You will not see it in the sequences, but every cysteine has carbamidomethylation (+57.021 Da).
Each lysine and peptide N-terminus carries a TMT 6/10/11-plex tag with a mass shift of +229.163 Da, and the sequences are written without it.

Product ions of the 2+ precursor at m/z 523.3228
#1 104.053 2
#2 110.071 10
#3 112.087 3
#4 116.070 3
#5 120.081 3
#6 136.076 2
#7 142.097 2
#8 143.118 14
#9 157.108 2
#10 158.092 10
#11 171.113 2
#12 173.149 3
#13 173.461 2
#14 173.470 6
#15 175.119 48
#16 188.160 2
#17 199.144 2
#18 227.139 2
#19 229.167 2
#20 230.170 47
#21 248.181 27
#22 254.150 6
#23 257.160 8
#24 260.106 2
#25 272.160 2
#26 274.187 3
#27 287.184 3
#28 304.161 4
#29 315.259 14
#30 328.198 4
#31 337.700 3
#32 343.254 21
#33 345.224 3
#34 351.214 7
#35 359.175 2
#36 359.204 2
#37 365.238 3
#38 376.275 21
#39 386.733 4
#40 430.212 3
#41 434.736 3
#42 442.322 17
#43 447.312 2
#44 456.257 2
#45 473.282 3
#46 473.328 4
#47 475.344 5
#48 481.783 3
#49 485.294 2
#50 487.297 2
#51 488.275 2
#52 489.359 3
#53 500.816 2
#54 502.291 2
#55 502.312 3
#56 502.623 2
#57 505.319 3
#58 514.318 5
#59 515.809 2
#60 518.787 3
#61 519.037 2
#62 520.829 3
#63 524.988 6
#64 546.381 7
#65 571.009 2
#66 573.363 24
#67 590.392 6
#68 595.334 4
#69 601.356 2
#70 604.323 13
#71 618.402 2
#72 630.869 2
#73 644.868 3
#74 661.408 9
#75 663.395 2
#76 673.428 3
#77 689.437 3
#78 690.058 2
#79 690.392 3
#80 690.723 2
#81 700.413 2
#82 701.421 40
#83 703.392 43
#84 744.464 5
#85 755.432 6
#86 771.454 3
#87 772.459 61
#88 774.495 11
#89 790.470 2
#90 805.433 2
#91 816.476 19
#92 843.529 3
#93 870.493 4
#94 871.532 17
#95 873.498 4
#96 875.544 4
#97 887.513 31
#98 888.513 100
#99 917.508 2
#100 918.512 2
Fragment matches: 175.119 is y1 +R, 274.187 is y2 +V, 345.224 is y3 +A, 473.282 is y4 +Q, 604.323 is y5 +M, 703.392 is y6 +V, 343.254 is b1 +I, 442.322 is b2 +V, 573.363 is b3 +M, 701.421 is b4 +Q, 772.459 is b5 +A, 871.532 is b6 +V, 157.108 is y1-18, 158.092 is y1-17, 257.160 is y2-17, 328.198 is y3-17, 456.257 is y4-17, 755.432 is b5-17, 315.259 is a1, 673.428 is a4, 744.464 is a5, 843.529 is a6, 514.318 is precursor-18^2+, 143.118 is internal-AV-28, 171.113 is internal-AV, 260.106 is internal-MQ, 359.175 is internal-VMQ, 430.212 is internal-VMQA, 104.053 is M immonium, 112.087 is R-17 immonium, 230.170 is tag ion
Proposed peptide: IVMQAVR - 99%
Elemental formula: C43[13C]4H85N12[15N]O11S
Theoretical neutral mass: 1044.6317 Da
Precursor mass error: -0.6 ppm
Bond coverage: 6 of 6
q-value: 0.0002
Protein: Glutamine-dependent NAD(+) synthetase (CTHT_0066730, G0SGL2)
Location: 321-327
Order not shown by the fragments: none

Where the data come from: Origin (species): Thermochaetoides thermophila. Recorded for this sample: strain: CGMCC 3.17990; material: mycelium; medium: CCM medium; time: 3 days growth; temperature: 30, 50 and 55 °C mixed in one TMT set; fraction: 15. Peptides were generated by digestion with trypsin. Instrument: Q Exactive Plus; fragmentation: HCD.